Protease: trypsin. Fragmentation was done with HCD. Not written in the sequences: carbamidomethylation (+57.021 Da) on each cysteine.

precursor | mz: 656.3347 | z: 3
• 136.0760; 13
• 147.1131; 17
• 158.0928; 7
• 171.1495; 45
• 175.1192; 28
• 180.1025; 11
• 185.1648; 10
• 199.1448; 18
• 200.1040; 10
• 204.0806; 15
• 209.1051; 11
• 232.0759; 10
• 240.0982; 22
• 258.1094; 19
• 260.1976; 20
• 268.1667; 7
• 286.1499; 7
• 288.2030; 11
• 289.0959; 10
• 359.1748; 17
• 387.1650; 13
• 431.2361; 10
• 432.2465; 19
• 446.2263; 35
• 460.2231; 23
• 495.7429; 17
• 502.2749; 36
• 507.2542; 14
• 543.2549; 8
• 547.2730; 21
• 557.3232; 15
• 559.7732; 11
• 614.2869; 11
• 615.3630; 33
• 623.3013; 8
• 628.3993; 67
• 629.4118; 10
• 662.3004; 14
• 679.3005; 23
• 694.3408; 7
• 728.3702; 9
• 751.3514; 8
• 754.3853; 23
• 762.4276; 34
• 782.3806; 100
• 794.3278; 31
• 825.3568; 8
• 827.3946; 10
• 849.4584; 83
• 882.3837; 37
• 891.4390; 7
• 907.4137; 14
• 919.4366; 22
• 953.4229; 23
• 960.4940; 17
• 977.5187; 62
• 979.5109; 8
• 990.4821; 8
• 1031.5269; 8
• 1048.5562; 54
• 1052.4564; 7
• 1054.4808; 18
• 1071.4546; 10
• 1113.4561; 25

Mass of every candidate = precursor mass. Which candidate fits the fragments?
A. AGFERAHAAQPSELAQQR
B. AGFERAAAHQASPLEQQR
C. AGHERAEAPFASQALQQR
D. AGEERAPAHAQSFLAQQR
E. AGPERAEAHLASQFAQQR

Result: D, AGEERAPAHAQSFLAQQR.

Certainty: 0.99
Interpreted peaks: y1 (175.1192), y3 (431.2361), y4 (502.2749), y5 (615.3630), y6 (762.4276), y7 (849.4584), y8 (977.5187), y9 (1048.5562), b3 (258.1094), b5 (543.2549), b6 (614.2869), b8 (782.3806), b9 (919.4366), b9++ (460.2231), b10 (990.4821), b10++ (495.7429), b11++ (559.7732), y1-NH3 (158.0928), y2-NH3 (286.1499), y8-NH3 (960.4940), y9-NH3 (1031.5269), b3-H2O (240.0982), a8 (754.3853), a9 (891.4390), int. AQ (200.1040), int. AH (209.1051)